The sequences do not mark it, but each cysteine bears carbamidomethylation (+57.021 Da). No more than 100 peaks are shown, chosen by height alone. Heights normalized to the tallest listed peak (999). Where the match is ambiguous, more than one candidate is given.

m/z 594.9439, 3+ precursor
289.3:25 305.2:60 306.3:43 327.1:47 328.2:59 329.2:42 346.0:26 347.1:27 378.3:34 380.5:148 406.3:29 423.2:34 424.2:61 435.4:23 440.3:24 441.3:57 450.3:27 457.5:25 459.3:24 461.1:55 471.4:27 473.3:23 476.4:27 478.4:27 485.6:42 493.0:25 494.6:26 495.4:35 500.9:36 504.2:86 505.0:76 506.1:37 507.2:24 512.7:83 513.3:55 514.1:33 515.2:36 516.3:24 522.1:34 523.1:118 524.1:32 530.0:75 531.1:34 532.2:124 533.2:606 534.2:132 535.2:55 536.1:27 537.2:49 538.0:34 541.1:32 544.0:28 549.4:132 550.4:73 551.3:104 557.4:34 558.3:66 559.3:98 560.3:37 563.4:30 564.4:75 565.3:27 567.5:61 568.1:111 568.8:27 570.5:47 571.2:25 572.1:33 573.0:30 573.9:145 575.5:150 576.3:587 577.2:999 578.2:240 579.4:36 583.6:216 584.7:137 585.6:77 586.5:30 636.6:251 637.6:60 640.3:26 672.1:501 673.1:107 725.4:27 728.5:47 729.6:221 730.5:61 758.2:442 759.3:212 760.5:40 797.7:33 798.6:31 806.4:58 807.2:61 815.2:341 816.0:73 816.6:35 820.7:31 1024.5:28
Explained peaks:
- 380.5: y7 2+
- 636.6: y12 2+
- 672.1: y13 2+
- 729.6: y14 2+
- 758.2: y15 2+
- 815.2: y16 2+
- 576.3: y17 3+
- 441.3: b5
- 725.4: b8
- 1024.5: b11
- 512.7: b11 2+
- 551.3: b7-H2O
- 504.2: b11-NH3 2+ or b11-H2O 2+
ID: GPNGDAGRP[Oxidation]GEP[Oxidation]GLM[Oxidation]GPR 70%; alternatively GPNGDAGRP[Oxidation]GEP[Oxidation]GLMGP[Oxidation]R 5%
Same sequence; the site is what is uncertain.

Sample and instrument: The sample was obtained from Homo sapiens. 100 µg protein extract separated on 10% SDS-PAGE; each lane cut into 22 bands, in-gel trypsin digestion; label-free LC-MS/MS on LTQ or LTQ Orbitrap Velos. The sample: material: carotid atherosclerotic plaque tissue; clinical group: carotid atherosclerosis; method: SDS-PAGE in-gel tryptic digest, label-free LC-MS/MS; fraction: gel band 4. Peptides were generated by digestion with trypsin. The data were collected using CID fragmentation. MS2 resolution: low (0.5 m/z tolerance).